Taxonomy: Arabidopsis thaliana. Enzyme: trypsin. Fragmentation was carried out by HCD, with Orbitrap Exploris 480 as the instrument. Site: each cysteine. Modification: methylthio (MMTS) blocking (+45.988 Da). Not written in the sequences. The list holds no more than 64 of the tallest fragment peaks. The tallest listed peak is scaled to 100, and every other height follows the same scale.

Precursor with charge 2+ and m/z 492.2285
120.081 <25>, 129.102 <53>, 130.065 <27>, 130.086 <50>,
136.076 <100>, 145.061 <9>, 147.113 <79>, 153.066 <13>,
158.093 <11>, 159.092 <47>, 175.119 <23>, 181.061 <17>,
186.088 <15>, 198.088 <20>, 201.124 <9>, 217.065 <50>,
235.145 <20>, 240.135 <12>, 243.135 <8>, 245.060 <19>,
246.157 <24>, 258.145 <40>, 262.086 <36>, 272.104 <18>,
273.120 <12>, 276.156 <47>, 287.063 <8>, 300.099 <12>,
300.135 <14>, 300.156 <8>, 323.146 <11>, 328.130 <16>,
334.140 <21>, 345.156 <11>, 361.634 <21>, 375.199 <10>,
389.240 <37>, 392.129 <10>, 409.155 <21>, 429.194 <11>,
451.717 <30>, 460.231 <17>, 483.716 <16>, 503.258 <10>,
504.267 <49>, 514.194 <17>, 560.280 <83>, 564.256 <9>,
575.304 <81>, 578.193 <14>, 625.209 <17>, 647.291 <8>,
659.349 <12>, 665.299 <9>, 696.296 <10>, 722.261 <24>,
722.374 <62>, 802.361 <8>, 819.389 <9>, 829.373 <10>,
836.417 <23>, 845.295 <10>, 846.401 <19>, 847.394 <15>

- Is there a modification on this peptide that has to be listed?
  Yes, list oxidation on M1.

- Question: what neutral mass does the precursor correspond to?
  982.442 Da = 2 × (m/z − 1.00728).

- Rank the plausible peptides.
  M(ox)NFADIEK, probability 0.99

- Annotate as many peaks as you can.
  120.081  F immonium
129.102  y1-H2O
130.086  y1-NH3
147.113  y1
198.088  b2-CH4SO
245.060  b2-NH3
258.145  y2-H2O
262.086  b2
276.156  y2
300.156  int ADI
334.140  int FAD
345.156  b3-CH4SO
389.240  y3
392.129  b3-NH3
409.155  b3
460.231  p-CH4SO++
483.716  p-NH3++
504.267  y4
575.304  y5
578.193  b5-NH3
722.374  y6
819.389  y7-NH3
836.417  y7

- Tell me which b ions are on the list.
  b2 and b3.

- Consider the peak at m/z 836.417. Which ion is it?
  The peak at m/z 836.417 is y7: the last 7 residues (NFADIEK), charge 1+.

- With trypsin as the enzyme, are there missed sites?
  No missed sites.

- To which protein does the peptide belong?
  Dihydrolipoyllysine-residue succinyltransferase component of 2-oxoglutarate dehydrogenase complex 1, mitochondrial (At5g55070, Q9FLQ4), residues 349 to 356 (other genes whose proteins hold it: 4).